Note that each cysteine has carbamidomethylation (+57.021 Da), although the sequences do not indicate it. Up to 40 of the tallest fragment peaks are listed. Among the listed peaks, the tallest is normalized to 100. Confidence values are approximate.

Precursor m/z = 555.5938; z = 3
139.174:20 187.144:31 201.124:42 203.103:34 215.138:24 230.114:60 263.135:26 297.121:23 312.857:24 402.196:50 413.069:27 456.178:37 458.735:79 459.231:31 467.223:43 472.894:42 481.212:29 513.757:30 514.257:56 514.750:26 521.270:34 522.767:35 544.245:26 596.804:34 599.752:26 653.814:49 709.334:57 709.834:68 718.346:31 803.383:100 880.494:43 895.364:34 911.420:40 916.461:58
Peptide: ETQDFQLGAAHYER
Probability correct: 0.90
Modifications: none | Formula: C72H105N21O25 | Precursor mass error: +0.3 ppm | Share of listed intensity explained: 55% | Bonds covered: 5 of 13 | Measured neutral mass: 1663.760 Da
Matched peaks: 467.223 y3 | 803.383 y7 | 402.196 y7++ | 916.461 y8 | 458.735 y8++ | 522.767 y9++ | 653.814 y11++ | 513.757 y9-H2O++ | 514.257 y9-NH3++ | 709.334 y12-NH3++ | 456.178 b4-H2O | 203.103 a2 | 230.114 int(TQ) | 709.834 y12-NH3++ iso1

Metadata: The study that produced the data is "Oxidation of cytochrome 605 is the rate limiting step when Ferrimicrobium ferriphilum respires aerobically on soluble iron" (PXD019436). The sample was taken from Ferrimicrobium acidiphilum DSM 19497. Experimental condition: strain: DSM 19497; material: cells. The digesting enzyme was trypsin. MS instrument: Orbitrap Fusion | fragmentation: HCD.